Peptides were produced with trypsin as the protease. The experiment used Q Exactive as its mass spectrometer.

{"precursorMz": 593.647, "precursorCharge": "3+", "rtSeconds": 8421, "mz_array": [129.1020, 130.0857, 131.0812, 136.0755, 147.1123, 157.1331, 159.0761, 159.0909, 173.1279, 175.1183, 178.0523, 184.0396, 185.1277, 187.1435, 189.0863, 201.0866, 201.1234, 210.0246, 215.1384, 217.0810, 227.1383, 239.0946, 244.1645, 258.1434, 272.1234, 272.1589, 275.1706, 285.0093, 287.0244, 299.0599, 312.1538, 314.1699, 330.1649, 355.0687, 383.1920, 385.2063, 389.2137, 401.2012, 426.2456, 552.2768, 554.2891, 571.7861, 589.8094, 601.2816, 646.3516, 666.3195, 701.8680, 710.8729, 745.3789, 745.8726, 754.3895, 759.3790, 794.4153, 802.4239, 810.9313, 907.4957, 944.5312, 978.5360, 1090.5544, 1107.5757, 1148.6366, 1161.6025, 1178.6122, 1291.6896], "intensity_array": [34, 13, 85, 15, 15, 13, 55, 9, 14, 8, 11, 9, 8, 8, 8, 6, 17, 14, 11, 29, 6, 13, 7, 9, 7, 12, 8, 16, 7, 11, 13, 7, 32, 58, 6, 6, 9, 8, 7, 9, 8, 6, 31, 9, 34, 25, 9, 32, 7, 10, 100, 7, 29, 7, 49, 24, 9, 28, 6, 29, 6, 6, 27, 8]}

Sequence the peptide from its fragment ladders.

With m/z 593.647 and charge 3+, the precursor has a neutral mass of 1777.919 Da.

y series read C-terminus first; origin at water plus a proton (19.018):
y1 147.1123: +128.0945 = K
y2 275.1706: +128.0583 = Q
y3 389.2137: +114.0431 = N
y4 552.2768: +163.0631 = Y
y5 666.3195: +114.0427 = N
y6 794.4153: +128.0958 = K
y7 907.4957: +113.0804 = L/I
y8 978.5360: +71.0403 = A
y9 1107.5757: +129.0397 = E
y10 1178.6122: +71.0365 = A
y11 1291.6896: +113.0774 = L/I
Mass difference, last y ion to MH+: 487.24 = an open gap

b ions: N-terminus first, starting mass one proton (1.007):
b2 159.0761: +158.0688 = maybe A + S, or G + T; order not shown
b3 272.1589: +113.0828 = L/I

Given the precursor mass, the b ion at 272.1589 and the y ion at 1291.6896 break bonds that are 216.09 apart: maybe D + T, or E + S; order not shown

Result: (158.0688 Da)L(216.09 Da)LAEALKNYNQK, incomplete where a mass is shown. L = Leu or Ile.

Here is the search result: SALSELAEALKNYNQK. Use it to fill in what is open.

SA accounts for the 158.0688 gap (calc. 158.069).
SE accounts for the 216.09 gap (calc. 216.075).
The peptide's calculated mass is 1777.921 Da.

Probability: 0.99
Assigned peaks: 754.3895 y13++, 131.0812 a2+, 159.0761 b2+, 810.9313 y14++, 129.1020 y1-H2O+, 646.3516 y11++, 710.8729 y12++, 330.1649 LSE internal, 589.8094 y10++, 1107.5757 y9+, 794.4153 y6+, 217.0810 SE internal, 978.5360 y8+, 1178.6122 y10+, 666.3195 y5+, 907.4957 y7+, 201.1234 LS internal, 147.1123 y1+, 136.0755 immonium Y, 173.1279 LS-CO internal, 130.0857 y1-NH3+, 312.1538 LSE-H2O internal, 157.1331 AL-CO internal, 272.1589 b3+, 745.8726 y13-NH3++, 258.1434 y2-NH3+, 389.2137 y3+, 701.8680 y12-H2O++, 552.2768 y4+, 275.1706 y2+, 401.2012 ALSE internal, 1291.6896 y11+, 189.0863 SE-CO internal, 185.1277 AL internal, 554.2891 y9++, 314.1699 ELA internal, 244.1645 a3+, 272.1234 AEA internal, 802.4239 y14-NH3++, 745.3789 y13-H2O++, 201.0866 AE internal, 385.2063 LAEA internal, 1090.5544 y9-NH3+